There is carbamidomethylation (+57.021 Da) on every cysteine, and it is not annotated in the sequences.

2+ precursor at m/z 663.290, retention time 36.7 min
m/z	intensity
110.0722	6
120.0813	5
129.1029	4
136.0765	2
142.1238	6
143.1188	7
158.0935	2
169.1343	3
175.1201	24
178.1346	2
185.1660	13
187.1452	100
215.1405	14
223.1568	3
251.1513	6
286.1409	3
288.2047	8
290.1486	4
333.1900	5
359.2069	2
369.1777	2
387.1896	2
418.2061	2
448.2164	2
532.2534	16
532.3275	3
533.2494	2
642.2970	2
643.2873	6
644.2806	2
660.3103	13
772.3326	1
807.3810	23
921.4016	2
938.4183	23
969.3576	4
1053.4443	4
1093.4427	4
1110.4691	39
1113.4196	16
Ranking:
1. TIGDMFQNQDR via the M+1 peak, probability 0.90
Mods: none
Elemental formula: C54H85N17O20S
Calculated monoisotopic mass: 1323.5877 Da
Cleavages seen: 9 of 10
Protein match: Peptidyl-prolyl cis-trans isomerase FKBP10 (FKBP10, Q96AY3)
Taxon: Homo sapiens
Measured neutral mass: 1324.565 Da (M+1 peak)
Peak annotations:
120.0813	immonium F
158.0935	y1-NH3
175.1201	y1
187.1452	a2
215.1405	b2
286.1409	IGD internal
290.1486	y2
369.1777	b4-H2O
387.1896	b4
418.2061	y3
532.2534	y4
642.2970	y5-H2O
643.2873	y5-NH3
660.3103	y5
807.3810	y6
921.4016	y7-NH3
938.4183	y7
1053.4443	y8
1093.4427	y9-NH3
1110.4691	y9

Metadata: Material from Homo sapiens was analysed. The proteins underwent trypsin digestion. Fragmentation technique: HCD.